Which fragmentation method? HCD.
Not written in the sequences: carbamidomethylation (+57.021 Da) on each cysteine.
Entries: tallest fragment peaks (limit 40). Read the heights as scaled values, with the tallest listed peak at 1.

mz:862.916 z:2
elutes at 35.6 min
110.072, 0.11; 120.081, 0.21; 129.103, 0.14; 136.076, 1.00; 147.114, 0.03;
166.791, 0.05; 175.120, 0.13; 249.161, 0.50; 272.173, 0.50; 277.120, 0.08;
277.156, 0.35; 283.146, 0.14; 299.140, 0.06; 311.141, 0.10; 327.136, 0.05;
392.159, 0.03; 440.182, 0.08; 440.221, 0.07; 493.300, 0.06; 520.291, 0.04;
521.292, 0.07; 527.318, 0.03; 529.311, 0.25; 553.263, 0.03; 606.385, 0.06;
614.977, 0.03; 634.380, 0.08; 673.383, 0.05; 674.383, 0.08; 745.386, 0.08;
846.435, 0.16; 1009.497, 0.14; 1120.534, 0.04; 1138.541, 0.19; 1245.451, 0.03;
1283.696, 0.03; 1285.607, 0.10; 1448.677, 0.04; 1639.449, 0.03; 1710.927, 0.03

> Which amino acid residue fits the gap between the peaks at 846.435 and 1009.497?
A difference of 163.062 is observed; it matches tyrosine (Y), residue mass 163.063.

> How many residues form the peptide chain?
It contains 13 residues.

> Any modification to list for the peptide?
No, there is none to report.

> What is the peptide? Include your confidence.
LYYFEYTTDKEPR (prob. 99%)

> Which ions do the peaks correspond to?
120.081 [immonium F]; 136.076 [immonium Y]; 175.120 [y1]; 249.161 [a2]; 272.173 [y2]; 277.120 [internal FE]; 277.156 [b2]; 283.146 [internal YF-CO]; 299.140 [internal YY-CO]; 311.141 [internal YF]; 327.136 [internal YY]; 440.182 [internal YFE]; 440.221 [b3]; 529.311 [y4]; 745.386 [y6]; 846.435 [y7]; 1009.497 [y8]; 1120.534 [y9-H2O]; 1138.541 [y9]; 1285.607 [y10]; 1448.677 [y11]

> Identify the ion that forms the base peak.
m/z 136.076 is labelled immonium Y, which refers to the immonium ion of tyrosine.

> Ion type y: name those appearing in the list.
y1, y2, y4, y6, y7, y8, y9, y10 and y11.

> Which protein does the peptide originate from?
Cytohesin-1 (CYTH1, Q15438), residues 290 to 302 (not unique: other genes encoding it, 2).

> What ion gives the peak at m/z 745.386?
m/z 745.386 is due to y6, that is, the last 6 residues (TDKEPR), charge 1+.